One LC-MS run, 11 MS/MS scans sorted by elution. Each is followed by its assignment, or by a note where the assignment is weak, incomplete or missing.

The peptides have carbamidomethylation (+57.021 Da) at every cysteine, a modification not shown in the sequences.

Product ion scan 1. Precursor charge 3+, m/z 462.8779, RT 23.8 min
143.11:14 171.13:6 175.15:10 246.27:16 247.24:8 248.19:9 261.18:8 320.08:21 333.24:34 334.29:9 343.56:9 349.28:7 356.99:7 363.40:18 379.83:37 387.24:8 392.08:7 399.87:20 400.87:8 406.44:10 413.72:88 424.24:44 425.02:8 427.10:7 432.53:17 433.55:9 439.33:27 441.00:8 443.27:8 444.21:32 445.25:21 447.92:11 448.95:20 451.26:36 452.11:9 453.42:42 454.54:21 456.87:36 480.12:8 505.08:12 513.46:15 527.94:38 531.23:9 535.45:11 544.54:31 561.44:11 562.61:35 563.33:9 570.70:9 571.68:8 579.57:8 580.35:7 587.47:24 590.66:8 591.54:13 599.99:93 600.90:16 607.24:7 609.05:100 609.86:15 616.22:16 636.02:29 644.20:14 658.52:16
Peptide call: AVEVYPEVESAR with a calcium ion in place of two protons (+37.947 Da); the site is not settled (0.90)
Peaks accounted for: 175.15 (y1); 246.27 (y2); 333.24 (y3); 561.44 (y5); 609.05 (y10^2); 658.52 (y11^2); 171.13 (b2); 349.28 (b6^2); 413.72 (b7^2); 527.94 (b9^2); 320.08 (b3-H2O); 143.11 (a2); 456.87 (p-H2O^3)

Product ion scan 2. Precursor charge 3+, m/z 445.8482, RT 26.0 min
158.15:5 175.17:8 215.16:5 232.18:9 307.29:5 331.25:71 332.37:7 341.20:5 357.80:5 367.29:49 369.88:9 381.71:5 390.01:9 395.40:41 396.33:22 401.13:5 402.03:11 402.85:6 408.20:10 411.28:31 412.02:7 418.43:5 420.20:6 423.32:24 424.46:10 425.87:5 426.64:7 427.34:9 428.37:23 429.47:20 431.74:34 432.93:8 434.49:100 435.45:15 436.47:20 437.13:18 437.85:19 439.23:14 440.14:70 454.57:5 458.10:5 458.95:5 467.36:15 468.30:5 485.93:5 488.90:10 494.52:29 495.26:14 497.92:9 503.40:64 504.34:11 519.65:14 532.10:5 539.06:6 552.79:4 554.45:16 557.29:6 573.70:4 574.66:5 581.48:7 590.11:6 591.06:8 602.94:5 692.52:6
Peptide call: NNISYMEDVGR with a calcium ion in place of two protons (+37.947 Da) (unlocalised) (0.90)
Peaks accounted for: 175.17 (y1); 232.18 (y2); 331.25 (y3); 307.29 (y5^2); 497.92 (y8^2); 554.45 (y9^2); 503.40 (b8^2); 411.28 (b4-H2O); 440.14 (p-H2O^3)

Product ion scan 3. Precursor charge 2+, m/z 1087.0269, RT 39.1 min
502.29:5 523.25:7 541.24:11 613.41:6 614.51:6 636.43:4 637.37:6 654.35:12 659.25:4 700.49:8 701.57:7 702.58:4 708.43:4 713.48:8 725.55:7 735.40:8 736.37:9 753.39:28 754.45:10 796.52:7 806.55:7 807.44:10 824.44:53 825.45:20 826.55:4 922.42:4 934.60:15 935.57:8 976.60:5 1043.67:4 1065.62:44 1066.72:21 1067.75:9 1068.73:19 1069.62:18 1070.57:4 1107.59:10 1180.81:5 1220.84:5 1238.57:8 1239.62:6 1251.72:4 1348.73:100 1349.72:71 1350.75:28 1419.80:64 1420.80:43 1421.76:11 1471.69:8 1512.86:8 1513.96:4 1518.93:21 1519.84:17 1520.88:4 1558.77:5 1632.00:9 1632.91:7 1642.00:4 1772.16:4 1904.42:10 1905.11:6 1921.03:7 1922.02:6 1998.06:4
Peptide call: HNSSDIVAPADMPTYAVVER isolated at M+1 (0.99)
Peaks accounted for: 502.29 (y4); 934.60 (y8); 1065.62 (y9); 1251.72 (y11); 1348.73 (y12); 1419.80 (y13); 1518.93 (y14); 1632.00 (y15); 1921.03 (y18); 541.24 (b5); 654.35 (b6); 753.39 (b7); 824.44 (b8); 1107.59 (b11); 1238.57 (b12); 1998.06 (b19); 523.25 (b5-H2O); 636.43 (b6-H2O); 637.37 (b6-NH3); 735.40 (b7-H2O); 736.37 (b7-NH3); 806.55 (b8-H2O); 807.44 (b8-NH3); 725.55 (a7); 796.52 (a8); 754.45 (b7+i); 825.45 (b8+i); 935.57 (y8+i); 1066.72 (y9+i); 1239.62 (b12+i); 1349.72 (y12+i); 1420.80 (y13+i); 1519.84 (y14+i); 1632.91 (y15+i); 1922.02 (y18+i)

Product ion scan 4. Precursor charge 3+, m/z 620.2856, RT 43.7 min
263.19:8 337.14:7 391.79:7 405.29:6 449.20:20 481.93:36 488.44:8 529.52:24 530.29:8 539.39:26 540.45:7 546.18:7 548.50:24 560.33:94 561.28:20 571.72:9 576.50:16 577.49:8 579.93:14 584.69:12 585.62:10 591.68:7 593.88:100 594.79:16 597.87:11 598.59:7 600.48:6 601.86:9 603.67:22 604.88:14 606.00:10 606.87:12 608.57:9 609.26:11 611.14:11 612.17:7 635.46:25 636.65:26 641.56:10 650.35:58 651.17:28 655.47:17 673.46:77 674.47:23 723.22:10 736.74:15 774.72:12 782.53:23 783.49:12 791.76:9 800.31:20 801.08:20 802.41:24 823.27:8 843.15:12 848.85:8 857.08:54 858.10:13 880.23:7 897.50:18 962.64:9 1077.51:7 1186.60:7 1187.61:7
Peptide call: RMAEFFDCELN(deam)GQLK (0.90); or RMAEFFDCELNGQ(deam)LK (0.05)
Peaks accounted for (best match): 560.33 (y5); 673.46 (y6); 337.14 (y6^2); 802.41 (y7); 962.64 (y8); 481.93 (y8^2); 1077.51 (y9); 539.39 (y9^2); 488.44 (b4); 635.46 (b5); 782.53 (b6); 391.79 (b6^2); 897.50 (b7); 449.20 (b7^2); 529.52 (b8^2); 1186.60 (b9); 593.88 (b9^2); 650.35 (b10^2); 736.74 (b12^2); 800.31 (b13^2); 857.08 (b14^2); 655.47 (y6-H2O); 641.56 (b10-H2O^2); 561.28 (y5+i); 674.47 (y6+i); 783.49 (b6+i)

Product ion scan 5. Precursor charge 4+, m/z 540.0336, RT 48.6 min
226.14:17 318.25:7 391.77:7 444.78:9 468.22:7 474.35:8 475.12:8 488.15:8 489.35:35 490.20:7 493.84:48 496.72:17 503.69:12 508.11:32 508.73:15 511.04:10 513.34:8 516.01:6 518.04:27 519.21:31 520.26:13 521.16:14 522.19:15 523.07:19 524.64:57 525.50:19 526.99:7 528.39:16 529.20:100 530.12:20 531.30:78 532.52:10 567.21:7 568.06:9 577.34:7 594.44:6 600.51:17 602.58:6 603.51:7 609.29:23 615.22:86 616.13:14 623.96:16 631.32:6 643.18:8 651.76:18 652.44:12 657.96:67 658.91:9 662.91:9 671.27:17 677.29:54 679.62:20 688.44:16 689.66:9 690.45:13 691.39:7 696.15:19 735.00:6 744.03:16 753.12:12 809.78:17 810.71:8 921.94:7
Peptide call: ADKPKLEELAATYSQLTLK with a calcium ion in place of two protons (+37.947 Da); the site is not settled (0.90)
Peaks accounted for: 474.35 (y4); 688.44 (y12^2); 753.12 (y13^2); 809.78 (y14^2); 921.94 (y16^2); 615.22 (y16^3); 657.96 (y17^3); 696.15 (y18^3); 391.77 (b7^2); 567.21 (b10^2); 735.00 (b13^2); 519.21 (b14^3); 671.27 (b18^3 or y6-H2O)

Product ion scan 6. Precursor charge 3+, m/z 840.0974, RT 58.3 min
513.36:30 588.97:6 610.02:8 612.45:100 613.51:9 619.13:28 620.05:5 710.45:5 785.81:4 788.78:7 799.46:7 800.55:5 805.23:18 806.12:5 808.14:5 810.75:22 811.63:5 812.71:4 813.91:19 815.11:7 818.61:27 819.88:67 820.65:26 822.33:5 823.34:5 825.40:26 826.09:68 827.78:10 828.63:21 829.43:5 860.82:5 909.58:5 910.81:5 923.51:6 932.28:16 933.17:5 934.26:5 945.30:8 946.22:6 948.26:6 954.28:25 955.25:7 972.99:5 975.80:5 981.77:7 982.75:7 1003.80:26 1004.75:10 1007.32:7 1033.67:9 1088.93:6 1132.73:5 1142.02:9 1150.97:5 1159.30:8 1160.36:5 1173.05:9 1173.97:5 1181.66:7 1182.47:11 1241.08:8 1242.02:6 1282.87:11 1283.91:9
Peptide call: RPTLTPPVAGYEPGFGLDVPQLR with a calcium ion in place of two protons (+37.947 Da) (unlocalised) (0.40)
Peaks accounted for: 513.36 (y4); 612.45 (y5); 619.13 (y11^2); 975.80 (y18^2); 1181.66 (y22^2); 1282.87 (b12); 954.28 (b18^2); 1003.80 (b19^2); 610.02 (y11-H2O^2); 819.88 (y15-H2O^2); 613.51 (y5+i); 1283.91 (b12+i)

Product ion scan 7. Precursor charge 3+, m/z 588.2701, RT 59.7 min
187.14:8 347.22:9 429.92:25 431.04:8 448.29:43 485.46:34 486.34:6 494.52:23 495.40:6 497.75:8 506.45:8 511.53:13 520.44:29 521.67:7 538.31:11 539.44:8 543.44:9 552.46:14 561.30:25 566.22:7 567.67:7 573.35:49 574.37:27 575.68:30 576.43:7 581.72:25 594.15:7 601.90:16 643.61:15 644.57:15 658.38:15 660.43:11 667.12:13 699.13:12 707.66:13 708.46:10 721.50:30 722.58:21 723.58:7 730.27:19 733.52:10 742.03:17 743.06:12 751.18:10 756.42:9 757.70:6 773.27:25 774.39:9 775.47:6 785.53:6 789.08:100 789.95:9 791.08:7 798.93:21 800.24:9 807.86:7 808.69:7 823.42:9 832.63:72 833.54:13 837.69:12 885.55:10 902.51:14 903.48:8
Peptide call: VSDEAMGEDFVIPFGK, carrying a sodium ion in place of a proton (+21.982 Da) at an undetermined site (0.90)
Peaks accounted for: 448.29 (y4); 561.30 (y5); 660.43 (y6); 667.12 (y12^2); 789.08 (y14^2); 832.63 (y15^2); 552.46 (b10^2); 601.90 (b11^2); 543.44 (b10-H2O^2 or y5-H2O)

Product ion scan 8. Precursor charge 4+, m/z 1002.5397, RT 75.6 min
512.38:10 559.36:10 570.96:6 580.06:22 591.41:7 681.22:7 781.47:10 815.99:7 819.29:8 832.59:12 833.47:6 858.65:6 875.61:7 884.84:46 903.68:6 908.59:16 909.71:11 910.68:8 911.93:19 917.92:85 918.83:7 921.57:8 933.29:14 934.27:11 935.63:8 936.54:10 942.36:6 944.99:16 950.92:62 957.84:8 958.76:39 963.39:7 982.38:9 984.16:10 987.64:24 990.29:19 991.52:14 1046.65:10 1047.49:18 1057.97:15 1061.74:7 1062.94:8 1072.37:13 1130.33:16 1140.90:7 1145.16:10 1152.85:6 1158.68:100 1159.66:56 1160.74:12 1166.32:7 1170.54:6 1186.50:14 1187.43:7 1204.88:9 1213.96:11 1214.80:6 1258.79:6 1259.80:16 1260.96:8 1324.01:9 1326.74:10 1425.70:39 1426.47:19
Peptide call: no confident match

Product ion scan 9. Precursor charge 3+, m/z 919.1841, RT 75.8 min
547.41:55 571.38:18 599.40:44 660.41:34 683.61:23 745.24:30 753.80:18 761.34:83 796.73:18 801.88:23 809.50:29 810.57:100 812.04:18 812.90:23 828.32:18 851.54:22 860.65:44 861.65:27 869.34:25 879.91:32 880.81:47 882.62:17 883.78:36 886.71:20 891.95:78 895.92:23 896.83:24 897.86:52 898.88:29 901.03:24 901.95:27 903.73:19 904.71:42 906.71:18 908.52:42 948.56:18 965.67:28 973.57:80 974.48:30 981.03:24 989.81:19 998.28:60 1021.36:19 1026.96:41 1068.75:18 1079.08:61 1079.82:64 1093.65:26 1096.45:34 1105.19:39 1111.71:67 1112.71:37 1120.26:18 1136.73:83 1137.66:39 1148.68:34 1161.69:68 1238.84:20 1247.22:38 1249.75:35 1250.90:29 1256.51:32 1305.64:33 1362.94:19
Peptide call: GRTANVPIVGQN(deam)GQLLYLVTLSDVVK (0.85); or GRTANVPIVGQNGQ(deam)LLYLVTLSDVVK (0.05)
Peaks accounted for (best match): 547.41 (y5); 660.41 (y6); 761.34 (y7); 860.65 (y8); 973.57 (y9); 1136.73 (y10); 1249.75 (y11); 1362.94 (y12); 895.92 (y16^2); 1079.08 (y20^2); 599.40 (b6); 809.50 (b8); 908.52 (b9); 965.67 (b10); 1093.65 (b11); 753.80 (b15^2); 810.57 (b16^2); 891.95 (b17^2); 998.28 (b19^2); 1105.19 (b21^2); 1148.68 (b22^2); 1305.64 (b25^2); 571.38 (a6); 948.56 (b18^2 or b10-NH3); 861.65 (y8+i); 974.48 (y9+i); 1137.66 (y10+i); 1250.90 (y11+i)

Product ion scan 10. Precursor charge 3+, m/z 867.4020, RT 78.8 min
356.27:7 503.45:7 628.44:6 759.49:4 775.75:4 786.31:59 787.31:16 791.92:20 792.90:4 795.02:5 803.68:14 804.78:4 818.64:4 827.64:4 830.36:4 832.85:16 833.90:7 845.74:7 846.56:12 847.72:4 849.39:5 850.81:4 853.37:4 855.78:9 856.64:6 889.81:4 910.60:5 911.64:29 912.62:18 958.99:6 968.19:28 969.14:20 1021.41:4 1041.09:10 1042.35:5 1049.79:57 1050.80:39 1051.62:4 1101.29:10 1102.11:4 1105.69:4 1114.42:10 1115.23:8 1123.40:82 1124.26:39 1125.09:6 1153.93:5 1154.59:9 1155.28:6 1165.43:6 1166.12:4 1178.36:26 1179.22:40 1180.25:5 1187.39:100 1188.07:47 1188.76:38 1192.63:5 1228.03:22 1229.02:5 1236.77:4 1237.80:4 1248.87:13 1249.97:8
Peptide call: unidentified

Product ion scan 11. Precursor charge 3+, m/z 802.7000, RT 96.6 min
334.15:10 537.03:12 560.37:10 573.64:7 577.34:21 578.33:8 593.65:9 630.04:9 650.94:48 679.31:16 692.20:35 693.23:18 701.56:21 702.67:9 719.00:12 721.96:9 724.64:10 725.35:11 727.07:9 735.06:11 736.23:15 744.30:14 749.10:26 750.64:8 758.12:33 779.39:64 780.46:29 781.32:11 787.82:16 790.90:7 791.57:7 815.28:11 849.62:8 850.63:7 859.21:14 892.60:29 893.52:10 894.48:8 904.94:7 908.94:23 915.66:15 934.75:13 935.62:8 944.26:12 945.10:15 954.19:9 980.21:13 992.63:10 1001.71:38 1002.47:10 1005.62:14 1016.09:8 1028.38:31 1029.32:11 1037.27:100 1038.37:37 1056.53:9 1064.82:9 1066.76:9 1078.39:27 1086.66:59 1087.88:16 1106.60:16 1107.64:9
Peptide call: none found

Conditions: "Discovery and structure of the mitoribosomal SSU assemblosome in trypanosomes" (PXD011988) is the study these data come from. The analysed material came from Trypanosoma brucei brucei TREU927. Sample details: strain: TREU927; material: affinity-purified mitoribosomal small subunit assembly intermediate. Digestion enzyme: trypsin. Which instrument? LTQ Orbitrap Elite. Expect fragment mass errors of up to 0.5 m/z.